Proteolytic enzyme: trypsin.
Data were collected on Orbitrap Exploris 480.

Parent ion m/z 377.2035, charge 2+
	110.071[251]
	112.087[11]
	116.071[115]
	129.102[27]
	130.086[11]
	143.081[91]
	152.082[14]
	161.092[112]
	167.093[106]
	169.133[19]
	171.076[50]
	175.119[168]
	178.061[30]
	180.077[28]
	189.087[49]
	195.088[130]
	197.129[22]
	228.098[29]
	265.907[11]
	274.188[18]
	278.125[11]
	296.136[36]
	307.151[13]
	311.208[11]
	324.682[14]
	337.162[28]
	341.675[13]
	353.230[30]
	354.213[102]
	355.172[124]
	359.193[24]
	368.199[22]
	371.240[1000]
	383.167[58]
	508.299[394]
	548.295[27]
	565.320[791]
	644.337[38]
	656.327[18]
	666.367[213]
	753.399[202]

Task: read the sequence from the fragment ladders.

From precursor m/z 377.2035 and charge 2+, the neutral mass comes to 752.392 Da.

y series, read from the C-terminus, beginning at water plus a proton (19.018):
y1 175.119: +156.101 = R
y2 274.188: +99.069 = V
y3 371.240: +97.052 = P
y4 508.299: +137.059 = H
y5 565.320: +57.021 = G
y6 666.367: +101.047 = T
Spacing between the final y ion and MH+: 87.03 = S

Take a proton (1.007) as the start and read the b series from the N-terminus:
b2 189.087: +188.080 = a gap that may be G + M, or S + T (this step gives no order)
b4 383.167: +194.080 = a gap that may be G + H (this step gives no order)
From the last b ion to the whole peptide (MH+, less water): 352.22 = a stretch of undetermined residues

The peptide STGHPVR is the match, with a theoretical mass of 752.393 Da.

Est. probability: 0.99
Fragment annotation: 175.119 y1, 274.188 y2, 371.240 y3, 508.299 y4, 565.320 y5, 666.367 y6, 189.087 b2, 383.167 b4, 353.230 y3-18, 354.213 y3-17, 548.295 y5-17, 324.682 y6-18^2, 171.076 b2-18, 228.098 b3-18, 161.092 a2, 355.172 a4, 368.199 precursor-18^2, 753.399 precursor, 167.093 internal GH-28, 169.133 internal PV-28, 195.088 internal GH, 197.129 internal PV, 278.125 internal TGH-18, 296.136 internal TGH, 110.071 imm(H), 112.087 imm(R-17)